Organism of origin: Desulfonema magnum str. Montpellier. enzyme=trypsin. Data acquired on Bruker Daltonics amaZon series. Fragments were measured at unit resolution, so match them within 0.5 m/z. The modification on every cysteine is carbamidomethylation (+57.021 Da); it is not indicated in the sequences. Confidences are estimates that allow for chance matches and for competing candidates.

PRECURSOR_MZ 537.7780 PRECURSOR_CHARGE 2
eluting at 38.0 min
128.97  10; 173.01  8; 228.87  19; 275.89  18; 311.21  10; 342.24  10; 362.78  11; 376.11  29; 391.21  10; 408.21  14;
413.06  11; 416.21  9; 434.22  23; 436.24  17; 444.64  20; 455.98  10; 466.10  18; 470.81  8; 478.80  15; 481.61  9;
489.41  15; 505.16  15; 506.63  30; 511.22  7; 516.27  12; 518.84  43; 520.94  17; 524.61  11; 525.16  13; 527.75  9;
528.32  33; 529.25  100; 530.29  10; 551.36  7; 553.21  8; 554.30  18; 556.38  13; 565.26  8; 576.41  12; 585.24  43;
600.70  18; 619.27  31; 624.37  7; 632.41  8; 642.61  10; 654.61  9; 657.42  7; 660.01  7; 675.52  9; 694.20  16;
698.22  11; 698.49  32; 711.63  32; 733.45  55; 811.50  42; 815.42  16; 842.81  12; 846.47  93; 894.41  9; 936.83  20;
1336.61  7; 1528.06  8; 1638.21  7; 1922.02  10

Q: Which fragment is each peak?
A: y2 (275.89) | y4 (434.22) | y5 (505.16) | y6 (619.27) | y7 (733.45) | y8 (846.47) | y9++ (481.61) | b2 (228.87) | b3 (342.24) | b4 (455.98) | y1-H2O (128.97) | y4-H2O (416.21) | b5-NH3 (553.21) | b6-NH3 (624.37) | p-H2O++ (528.32)

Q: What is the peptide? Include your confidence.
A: IDINNASAEK
Match probability: 0.99
Other candidates: none in contention

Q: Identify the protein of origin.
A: Helix-hairpin-helix motif-containing protein (dnm_052490, A0A975BQ88), residues 154 to 163.